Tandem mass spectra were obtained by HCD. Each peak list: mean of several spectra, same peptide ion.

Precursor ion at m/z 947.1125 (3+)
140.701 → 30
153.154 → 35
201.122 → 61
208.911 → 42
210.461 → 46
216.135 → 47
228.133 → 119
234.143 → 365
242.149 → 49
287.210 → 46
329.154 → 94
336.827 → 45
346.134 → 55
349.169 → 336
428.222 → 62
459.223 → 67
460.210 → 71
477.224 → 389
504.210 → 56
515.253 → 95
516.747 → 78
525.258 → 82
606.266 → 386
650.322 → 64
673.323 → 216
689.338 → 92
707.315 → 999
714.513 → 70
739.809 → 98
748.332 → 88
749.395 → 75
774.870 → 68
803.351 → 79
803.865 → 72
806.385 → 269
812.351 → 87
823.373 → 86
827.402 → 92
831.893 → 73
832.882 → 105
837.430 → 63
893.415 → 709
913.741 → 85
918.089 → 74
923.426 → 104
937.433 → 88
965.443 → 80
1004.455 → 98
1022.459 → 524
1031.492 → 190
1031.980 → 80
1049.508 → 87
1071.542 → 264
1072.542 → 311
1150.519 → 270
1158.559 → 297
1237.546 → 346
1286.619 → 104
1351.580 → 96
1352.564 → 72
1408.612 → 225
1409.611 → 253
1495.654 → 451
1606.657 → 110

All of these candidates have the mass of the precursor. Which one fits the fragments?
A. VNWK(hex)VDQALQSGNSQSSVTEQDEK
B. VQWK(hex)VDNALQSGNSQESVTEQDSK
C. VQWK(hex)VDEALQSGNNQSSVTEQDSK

B
Matched fragment ions of the b and y series: 9 for A, 17 for B and 8 for C.

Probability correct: 99%
Peak identities: int(VT) 201.122, y2-H2O 216.135, b2 228.133, y2 234.143, int(LQ) 242.149, int(SGNS) 346.134, y3 349.169, y4-H2O 459.223, y4 477.224, b7 2+ 516.747, y5 606.266, y6 707.315, y14-NH3 2+ 739.809, y14 2+ 748.332, y15-H2O 2+ 803.351, y15-H2O 2+ M+1 803.865, y7 806.385, y15 2+ 812.351, y8 893.415, b16-NH3 2+ 965.443, y9-H2O 1004.455, y9 1022.459, y10 1150.519, y11 1237.546, y12 1351.580, y12 M+1 1352.564, y13 1408.612, y13 M+1 1409.611, y14 1495.654, y15-NH3 1606.657